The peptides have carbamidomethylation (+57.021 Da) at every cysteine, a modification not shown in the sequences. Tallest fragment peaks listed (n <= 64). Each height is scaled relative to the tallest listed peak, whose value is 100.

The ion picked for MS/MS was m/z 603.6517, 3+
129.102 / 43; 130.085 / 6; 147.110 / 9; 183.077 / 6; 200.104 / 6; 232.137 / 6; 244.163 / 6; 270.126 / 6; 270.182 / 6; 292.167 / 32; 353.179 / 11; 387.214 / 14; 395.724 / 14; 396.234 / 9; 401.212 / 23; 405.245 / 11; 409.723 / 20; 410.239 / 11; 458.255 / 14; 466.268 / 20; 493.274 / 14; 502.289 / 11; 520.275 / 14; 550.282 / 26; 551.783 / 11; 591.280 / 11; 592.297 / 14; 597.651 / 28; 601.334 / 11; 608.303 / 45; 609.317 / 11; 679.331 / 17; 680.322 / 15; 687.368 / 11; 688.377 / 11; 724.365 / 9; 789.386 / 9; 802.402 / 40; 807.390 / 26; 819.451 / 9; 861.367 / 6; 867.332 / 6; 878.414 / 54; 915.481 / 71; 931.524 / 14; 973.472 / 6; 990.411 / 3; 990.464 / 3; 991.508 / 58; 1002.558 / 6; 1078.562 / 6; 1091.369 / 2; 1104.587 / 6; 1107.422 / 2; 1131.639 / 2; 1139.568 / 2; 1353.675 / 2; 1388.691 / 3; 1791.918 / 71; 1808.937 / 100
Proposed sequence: QWRHPLIAQEGASSTK 0.90
Modified residues: none; Elemental formula: C79H125N25O24; Precursor mass error: +0.2 ppm; Explained intensity: 53%; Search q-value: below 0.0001; Order not shown by the fragments: Q1-H4, G11-K16
Matched peaks:
y6	550.282
y7	679.331
y8	807.390
y9	878.414
y10	991.508
y11	1104.587
y12^2	601.334
b4	608.303
b5^2	353.179
b6^2	409.723
b7	931.524
b7^2	466.268
b8	1002.558
y1-H2O	129.102
y1-NH3	130.085
y8-H2O	789.386
b4-NH3	591.280
b6-NH3^2	401.212
b8-NH3^2	493.274
precursor-H2O^3	597.651
precursor	1808.937

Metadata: Digestion enzyme: trypsin. Recorded on TripleTOF 6600+.